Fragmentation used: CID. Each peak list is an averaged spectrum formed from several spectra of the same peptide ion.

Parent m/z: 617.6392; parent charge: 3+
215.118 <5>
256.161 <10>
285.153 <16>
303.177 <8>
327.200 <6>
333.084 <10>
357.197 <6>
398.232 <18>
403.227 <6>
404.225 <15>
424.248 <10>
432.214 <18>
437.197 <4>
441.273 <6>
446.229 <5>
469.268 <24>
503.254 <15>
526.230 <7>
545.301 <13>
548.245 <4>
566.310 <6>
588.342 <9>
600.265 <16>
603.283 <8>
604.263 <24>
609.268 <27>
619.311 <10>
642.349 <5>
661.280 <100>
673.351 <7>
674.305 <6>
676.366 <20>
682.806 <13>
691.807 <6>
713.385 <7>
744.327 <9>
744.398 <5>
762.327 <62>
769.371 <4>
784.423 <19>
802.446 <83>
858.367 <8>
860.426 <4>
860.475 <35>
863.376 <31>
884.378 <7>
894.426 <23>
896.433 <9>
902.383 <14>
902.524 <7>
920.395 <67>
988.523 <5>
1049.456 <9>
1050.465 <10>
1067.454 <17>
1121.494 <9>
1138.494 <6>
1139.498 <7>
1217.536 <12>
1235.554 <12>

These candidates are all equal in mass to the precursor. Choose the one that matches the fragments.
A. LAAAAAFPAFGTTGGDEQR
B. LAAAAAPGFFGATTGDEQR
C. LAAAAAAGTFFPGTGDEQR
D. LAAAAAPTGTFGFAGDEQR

A, namely LAAAAAFPAFGTTGGDEQR. Matched fragment ions of the b and y series: 18 for A, 9 for B, 9 for C and 9 for D.

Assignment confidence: 99%
Assignments: y2 (303.177) | y3 (432.214) | y5 (604.263) | y6 (661.280) | y7 (762.327) | y8 (863.376) | y9 (920.395) | y10 (1067.454) | y11 (1138.494) | y12 (1235.554) | y13 2+ (691.807) | b3 (256.161) | b4 (327.200) | b5 (398.232) | b6 (469.268) | b8 (713.385) | b9 (784.423) | b11 (988.523) | y7-H2O (744.327) | y9-H2O (902.383) | y10-H2O (1049.456) | y11-NH3 (1121.494) | y12-H2O (1217.536) | y12-H2O 2+ (609.268) | y13-H2O 2+ (682.806) | a6 (441.273) | internal AAAA (285.153) | y10-H2O isotope (1050.465) | y11 isotope (1139.498)